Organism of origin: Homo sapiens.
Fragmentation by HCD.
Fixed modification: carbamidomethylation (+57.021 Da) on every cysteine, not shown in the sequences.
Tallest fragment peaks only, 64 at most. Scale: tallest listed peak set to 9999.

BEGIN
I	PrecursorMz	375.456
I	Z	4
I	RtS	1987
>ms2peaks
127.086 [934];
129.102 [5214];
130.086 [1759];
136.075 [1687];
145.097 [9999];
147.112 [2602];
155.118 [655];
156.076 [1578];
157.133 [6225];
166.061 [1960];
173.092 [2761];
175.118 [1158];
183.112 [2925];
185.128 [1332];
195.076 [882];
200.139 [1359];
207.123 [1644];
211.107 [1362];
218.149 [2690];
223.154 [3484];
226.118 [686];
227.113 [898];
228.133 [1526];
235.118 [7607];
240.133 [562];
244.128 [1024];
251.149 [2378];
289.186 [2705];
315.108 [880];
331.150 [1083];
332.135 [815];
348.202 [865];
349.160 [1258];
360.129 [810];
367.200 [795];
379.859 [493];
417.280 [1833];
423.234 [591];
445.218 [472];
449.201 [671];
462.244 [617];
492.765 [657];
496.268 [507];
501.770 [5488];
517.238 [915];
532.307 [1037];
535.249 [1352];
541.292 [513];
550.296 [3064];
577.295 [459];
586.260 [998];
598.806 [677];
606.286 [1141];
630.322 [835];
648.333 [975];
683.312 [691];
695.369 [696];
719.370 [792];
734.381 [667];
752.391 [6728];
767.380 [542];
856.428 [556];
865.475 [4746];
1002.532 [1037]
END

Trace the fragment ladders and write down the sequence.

The precursor is at m/z 375.456, its charge is 4+, and its neutral mass is 1497.795 Da.

The y series goes from the C-terminus, and its starting value is water plus a proton (19.018):
y1 147.112: +128.094 = K
y2 218.149: +71.037 = A
y3 289.186: +71.037 = A
y4 417.280: +128.094 = K
y5 532.307: +115.027 = D
y6 695.369: +163.062 = Y
y7 752.391: +57.022 = G
y8 865.475: +113.084 = L/I
y9 1002.532: +137.057 = H
Spacing between the final y ion and MH+: 496.27 = a gap of unknown composition

So far the sequence reads [496.27]HLGYDKAAK, with masses in place of the unread parts. L is written for L/I.

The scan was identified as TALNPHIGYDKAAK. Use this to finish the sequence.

496.27: TALNP, 496.265 by calculation
Total: 1497.794 Da calculated, 1497.795 Da from the precursor.

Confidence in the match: confident, 99%
Annotation: 147.11 (y1), 218.15 (y2), 289.19 (y3), 145.10 (y3++), 417.28 (y4), 532.31 (y5), 695.37 (y6), 752.39 (y7), 865.48 (y8), 1002.53 (y9), 501.77 (y9++), 550.30 (y10++), 367.20 (y10+++), 173.09 (b2), 129.10 (y1-H2O), 130.09 (y1-NH3), 200.14 (y2-H2O), 734.38 (y7-H2O), 492.77 (y9-H2O++), 541.29 (y10-H2O++), 598.81 (y11-NH3++), 157.13 (AL-CO internal), 185.13 (AL internal), 207.12 (PH-CO internal), 223.15 (HI-CO internal), 228.13 (LN internal), 235.12 (PH internal), 244.13 (DK internal), 251.15 (HI internal), 348.20 (PHI internal), 349.16 (NPH internal), 449.20 (IGYD internal), 462.24 (LNPH internal), 683.31 (PHIGYD internal), 136.08 (immonium Y)